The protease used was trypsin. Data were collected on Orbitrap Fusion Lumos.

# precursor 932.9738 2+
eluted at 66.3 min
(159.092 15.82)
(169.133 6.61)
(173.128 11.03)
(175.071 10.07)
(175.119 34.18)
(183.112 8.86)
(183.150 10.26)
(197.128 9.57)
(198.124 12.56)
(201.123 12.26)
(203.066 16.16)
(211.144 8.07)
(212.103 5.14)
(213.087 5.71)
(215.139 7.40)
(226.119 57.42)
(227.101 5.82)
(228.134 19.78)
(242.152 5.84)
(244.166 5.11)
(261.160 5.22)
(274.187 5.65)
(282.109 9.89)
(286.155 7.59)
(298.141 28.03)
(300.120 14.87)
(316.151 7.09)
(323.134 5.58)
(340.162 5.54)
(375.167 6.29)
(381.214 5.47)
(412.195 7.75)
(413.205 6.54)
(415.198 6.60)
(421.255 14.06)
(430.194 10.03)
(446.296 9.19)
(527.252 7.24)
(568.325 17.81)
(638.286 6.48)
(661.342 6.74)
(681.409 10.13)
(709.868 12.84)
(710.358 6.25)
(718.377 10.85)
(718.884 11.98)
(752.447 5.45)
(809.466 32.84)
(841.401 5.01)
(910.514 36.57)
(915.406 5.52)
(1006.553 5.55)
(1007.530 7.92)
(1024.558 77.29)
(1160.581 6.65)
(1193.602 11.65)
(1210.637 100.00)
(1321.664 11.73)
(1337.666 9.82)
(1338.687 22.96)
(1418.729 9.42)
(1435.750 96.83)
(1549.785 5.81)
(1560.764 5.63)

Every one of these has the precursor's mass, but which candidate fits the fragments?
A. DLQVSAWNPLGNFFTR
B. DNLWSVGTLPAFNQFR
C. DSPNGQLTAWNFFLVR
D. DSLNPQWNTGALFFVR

Answer D: DSLNPQWNTGALFFVR. Matched b and y ions: 1 for A, 1 for B, 5 for C and 18 for D.

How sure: very strong, 99%
Peak annotations: imm(W) = 159.092 | internal SL-CO = 173.128 | a2 = 175.071 | y1 = 175.119 | internal SL-H2O = 183.112 | internal PQ-CO = 198.124 | internal SL = 201.123 | b2 = 203.066 | internal NP = 212.103 | internal PQ = 226.119 | internal LN = 228.134 | internal GAL = 242.152 | internal LF = 261.160 | y2 = 274.187 | b3-H2O = 298.141 | b3 = 316.151 | internal NPQ = 340.162 | y3 = 421.255 | b4 = 430.194 | b5 = 527.252 | y4 = 568.325 | y11-NH3 2+ = 661.342 | y5 = 681.409 | y12-NH3 2+ = 709.868 | y12 2+ = 718.377 | y12 2+ isotope = 718.884 | y6 = 752.447 | y7 = 809.466 | y8 = 910.514 | y9-H2O = 1006.553 | y9-NH3 = 1007.530 | y9 = 1024.558 | y10-NH3 = 1193.602 | y10 = 1210.637 | y11-NH3 = 1321.664 | y11 = 1338.687 | y12-NH3 = 1418.729 | y12 = 1435.750 | y13 = 1549.785